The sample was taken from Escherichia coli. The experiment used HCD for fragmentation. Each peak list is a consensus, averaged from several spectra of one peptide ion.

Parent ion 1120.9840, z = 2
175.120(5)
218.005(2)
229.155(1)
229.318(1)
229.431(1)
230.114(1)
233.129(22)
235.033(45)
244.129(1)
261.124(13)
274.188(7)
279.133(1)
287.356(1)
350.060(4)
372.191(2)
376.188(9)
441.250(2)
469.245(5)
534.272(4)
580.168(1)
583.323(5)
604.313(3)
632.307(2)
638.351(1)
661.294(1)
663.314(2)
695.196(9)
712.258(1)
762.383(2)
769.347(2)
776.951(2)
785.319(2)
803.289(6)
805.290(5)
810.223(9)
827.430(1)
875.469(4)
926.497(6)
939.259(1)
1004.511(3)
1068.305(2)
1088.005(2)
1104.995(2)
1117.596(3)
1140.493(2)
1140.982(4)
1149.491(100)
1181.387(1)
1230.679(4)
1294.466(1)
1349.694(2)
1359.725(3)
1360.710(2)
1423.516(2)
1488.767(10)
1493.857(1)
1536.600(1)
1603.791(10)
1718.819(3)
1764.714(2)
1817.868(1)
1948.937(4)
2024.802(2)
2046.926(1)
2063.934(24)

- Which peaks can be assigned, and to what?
  175.120 = y1 | 274.188 = y2 | 534.272 = y4 | 663.314 = y5 | 762.383 = y6 | 875.469 = y7 | 1004.511 = y8 | 1117.596 = y9 | 1230.679 = y10 | 1359.725 = y11 | 1360.710 = y11 13C | 1488.767 = y12 | 1603.791 = y13 | 1718.819 = y14

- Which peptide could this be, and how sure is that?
  C[Carboxymethyl]DM[Oxidation]VDDEELLELVEMEVR
How sure: firm
Could also be: none found

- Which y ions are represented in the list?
  y1, y2, y4, y5, y6, y7, y8, y9, y10, y11, y12, y13 and y14.

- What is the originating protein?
  Elongation factor Tu 2 (tufB, P0CE48), residues 138 to 155 (shared; other genes: 1).